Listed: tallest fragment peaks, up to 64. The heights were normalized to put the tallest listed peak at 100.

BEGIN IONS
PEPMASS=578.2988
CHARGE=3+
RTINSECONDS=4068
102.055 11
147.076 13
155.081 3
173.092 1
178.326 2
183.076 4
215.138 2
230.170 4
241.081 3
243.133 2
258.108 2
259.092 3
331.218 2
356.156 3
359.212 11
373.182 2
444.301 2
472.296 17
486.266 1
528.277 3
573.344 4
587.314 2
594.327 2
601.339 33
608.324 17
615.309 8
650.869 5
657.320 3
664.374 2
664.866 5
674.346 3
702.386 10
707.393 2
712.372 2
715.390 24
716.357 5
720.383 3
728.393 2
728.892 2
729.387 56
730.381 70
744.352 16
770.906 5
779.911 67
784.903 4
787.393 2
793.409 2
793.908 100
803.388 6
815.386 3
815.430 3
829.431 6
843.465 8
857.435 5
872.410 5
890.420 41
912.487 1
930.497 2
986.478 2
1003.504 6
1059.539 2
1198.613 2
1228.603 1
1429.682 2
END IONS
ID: (tmt)-ELEELSERLEEAG (prob. 50%); alternatively (tmt)-ELEEISERLEEAG (prob. 50%)
Neutral mass: 1731.875 Da
Matched peaks for the leading candidate:
b11++: 793.91
b4: 730.38
b10++: 729.39
y8: 890.42
b3: 601.34
b2: 472.30
b8++: 608.32
y2: 147.08
E immonium: 102.06
b1: 359.21
a4: 702.39
b5: 843.47
y7: 803.39
b12++: 829.43
y9: 1003.50
b9++: 664.87
y8-H2O: 872.41
b11-H2O++: 784.90
tag ion: 230.17
a3: 573.34
y6: 674.35
y6-NH3: 657.32
b10-H2O++: 720.38
int(EE-H2O): 241.08
int(ERLE): 528.28
int(EE): 259.09
b6: 930.50
b7: 1059.54
int(SER): 373.18
a2: 444.30
b4-H2O: 712.37
b8-NH3: 1198.61
y3-H2O: 258.11
a1: 331.22
int(LE-CO): 215.14
y9-NH3: 986.48
int(LE): 243.13
int(LSER): 486.27
b6-H2O: 912.49

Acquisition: Species of origin: Mus musculus. The peptides result from digestion with trypsin. Instrument = Orbitrap Fusion Lumos.